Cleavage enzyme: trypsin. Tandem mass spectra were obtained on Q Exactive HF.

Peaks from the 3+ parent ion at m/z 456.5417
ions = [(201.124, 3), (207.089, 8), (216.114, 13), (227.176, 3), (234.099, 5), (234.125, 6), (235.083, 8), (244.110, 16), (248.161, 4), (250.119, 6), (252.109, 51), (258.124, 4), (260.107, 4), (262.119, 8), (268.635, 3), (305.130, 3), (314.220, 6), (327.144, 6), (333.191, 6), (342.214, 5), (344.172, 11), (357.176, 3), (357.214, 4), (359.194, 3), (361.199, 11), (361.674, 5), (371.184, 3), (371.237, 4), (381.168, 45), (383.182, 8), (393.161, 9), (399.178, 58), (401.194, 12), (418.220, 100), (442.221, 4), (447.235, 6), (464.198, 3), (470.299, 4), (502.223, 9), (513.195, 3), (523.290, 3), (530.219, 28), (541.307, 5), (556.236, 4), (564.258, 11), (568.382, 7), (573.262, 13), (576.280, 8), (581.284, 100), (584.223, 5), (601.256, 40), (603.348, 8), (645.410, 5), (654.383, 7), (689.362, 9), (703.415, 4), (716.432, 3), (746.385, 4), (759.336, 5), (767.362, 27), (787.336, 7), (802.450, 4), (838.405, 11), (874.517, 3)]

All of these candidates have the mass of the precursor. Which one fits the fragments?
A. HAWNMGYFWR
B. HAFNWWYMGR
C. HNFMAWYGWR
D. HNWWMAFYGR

The answer is HNFMAWYGWR, option C.

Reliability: 0.99
Peak identities: 216.114 = internal GW-CO, 234.099 = b_2-H2O, 234.125 = internal NF-CO, 235.083 = b_2-NH3, 244.110 = internal GW, 252.109 = b_2, 258.124 = internal AW, 262.119 = internal NF, 344.172 = y_2-NH3, 361.199 = y_2, 371.184 = a_3, 381.168 = b_3-H2O, 393.161 = internal NFM, 399.178 = b_3, 401.194 = y_3-NH3, 418.220 = y_3, 464.198 = internal NFMA, 502.223 = a_4, 513.195 = b_4-NH3, 530.219 = b_4, 564.258 = y_4-NH3, 573.262 = a_5, 581.284 = y_4, 601.256 = b_5, 759.336 = a_6, 767.362 = y_5, 787.336 = b_6, 838.405 = y_6